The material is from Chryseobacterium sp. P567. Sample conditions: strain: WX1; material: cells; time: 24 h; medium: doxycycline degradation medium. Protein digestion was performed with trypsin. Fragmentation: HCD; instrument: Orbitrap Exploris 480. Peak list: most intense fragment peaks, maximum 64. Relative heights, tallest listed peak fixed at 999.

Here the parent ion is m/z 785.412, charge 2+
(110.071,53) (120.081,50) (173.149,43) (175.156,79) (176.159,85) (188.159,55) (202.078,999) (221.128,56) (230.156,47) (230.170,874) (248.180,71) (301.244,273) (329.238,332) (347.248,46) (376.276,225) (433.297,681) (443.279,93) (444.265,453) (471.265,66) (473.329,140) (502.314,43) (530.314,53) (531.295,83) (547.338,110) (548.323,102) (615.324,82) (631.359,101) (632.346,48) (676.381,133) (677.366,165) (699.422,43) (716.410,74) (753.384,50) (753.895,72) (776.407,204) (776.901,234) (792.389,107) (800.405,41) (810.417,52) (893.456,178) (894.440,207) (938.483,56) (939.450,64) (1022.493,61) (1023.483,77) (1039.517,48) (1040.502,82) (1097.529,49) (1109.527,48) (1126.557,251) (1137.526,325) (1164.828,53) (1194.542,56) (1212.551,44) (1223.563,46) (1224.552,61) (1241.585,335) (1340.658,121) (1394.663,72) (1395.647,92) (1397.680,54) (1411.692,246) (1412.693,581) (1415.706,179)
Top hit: (+229.16)-VNSTFDEN(+0.98)GK(+229.16) (moderate); else (+229.16)-VN(+0.98)STFDENGK(+229.16) (very weak)
Protein match: tRNA-specific 2-thiouridylase MnmA (mnmA, A0A411DS23); Protein positions: 128-137
Ions assigned for the first candidate:
376.276,y1 +K(+229.16)
433.297,y2 +G
548.323,y3 +N(+0.98)
677.366,y4 +E
792.389,y5 +D
939.450,y6 +F
1040.502,y7 +T
1241.585,y9 +NS
329.238,b1 +(+229.16)-V
443.279,b2 +N
530.314,b3 +S
631.359,b4 +T
893.456,b6 +FD
1022.493,b7 +E
1137.526,b8 +N(+0.98)
1194.542,b9 +G
531.295,y3-NH3
1023.483,y7-NH3
1109.527,y8-H2O
1223.563,y9-H2O
1224.552,y9-NH3
301.244,a1
502.314,a3
776.407,prec-H2O^2
776.901,prec-NH3^2
120.081,imm F
230.170,cleaved tag